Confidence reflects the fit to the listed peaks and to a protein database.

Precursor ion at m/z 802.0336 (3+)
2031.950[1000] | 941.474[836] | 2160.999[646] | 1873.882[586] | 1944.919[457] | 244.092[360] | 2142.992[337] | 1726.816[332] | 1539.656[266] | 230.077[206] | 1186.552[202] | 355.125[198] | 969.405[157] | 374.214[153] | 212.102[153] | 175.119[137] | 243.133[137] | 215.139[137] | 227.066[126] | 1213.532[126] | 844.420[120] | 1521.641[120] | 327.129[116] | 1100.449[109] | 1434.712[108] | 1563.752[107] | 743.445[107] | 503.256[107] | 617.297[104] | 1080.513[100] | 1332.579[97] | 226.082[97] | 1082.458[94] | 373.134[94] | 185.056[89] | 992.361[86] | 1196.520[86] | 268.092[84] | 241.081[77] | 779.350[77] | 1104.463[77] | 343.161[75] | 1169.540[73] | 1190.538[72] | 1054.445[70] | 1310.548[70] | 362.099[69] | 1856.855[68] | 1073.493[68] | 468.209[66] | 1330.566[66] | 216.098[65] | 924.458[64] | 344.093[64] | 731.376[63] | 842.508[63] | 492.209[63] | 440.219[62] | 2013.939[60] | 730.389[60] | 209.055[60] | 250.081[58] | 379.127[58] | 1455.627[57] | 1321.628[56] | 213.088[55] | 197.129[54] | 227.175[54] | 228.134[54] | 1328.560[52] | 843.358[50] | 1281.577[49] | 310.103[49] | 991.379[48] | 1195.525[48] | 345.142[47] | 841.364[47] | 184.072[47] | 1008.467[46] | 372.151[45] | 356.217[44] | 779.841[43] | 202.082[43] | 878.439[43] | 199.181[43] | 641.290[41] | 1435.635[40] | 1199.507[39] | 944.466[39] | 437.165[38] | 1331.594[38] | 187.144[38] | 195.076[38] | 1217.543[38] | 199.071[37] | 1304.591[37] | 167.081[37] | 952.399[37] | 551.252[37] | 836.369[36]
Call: EENLSMHQMLDQTLLELNN[+0.9840]M
Certainty: low, 60%
Other possibilities: EENLSMHQMLDQTLLELN[+0.9840]NM (very low, 35%)
The doubt is over which residue is modified.
Protein: Tropomyosin 1 (Tpm1, F7FIS4); Position in protein: 307-326; Taxon: Rattus norvegicus; Measured neutral mass: 2403.079 Da
Identified fragments for the first candidate:
| m/z | ion |
|---|---|
| 241.08 | b2-H2O |
| 343.16 | int(LNN[+0.9840]) |
| 345.14 | a3 |
| 355.13 | b3-H2O |
| 356.22 | int(LLE) |
| 362.10 | y3-NH3 |
| 373.13 | b3 |
| 379.13 | y3 |
| 468.21 | b4-H2O |
| 492.21 | y4 |
| 969.41 | b8 |
| 1073.49 | y18(2+) |
| 1100.45 | b9 |
| 1195.53 | b10-H2O |
| 1196.52 | b10-NH3 |
| 1213.53 | b10 |
| 1310.55 | b11-H2O |
| 1328.56 | b11 |
| 1539.66 | b13-H2O |
| 1563.75 | y13 |
| 2013.94 | y17-H2O |
| 2031.95 | y17 |

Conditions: This sample is of Rattus norvegicus origin. Protein cleavage by trypsin. Mass spectrometer used: Q Exactive. Fragment m/z values are singly charged equivalents where a charge could be assigned, and as recorded otherwise.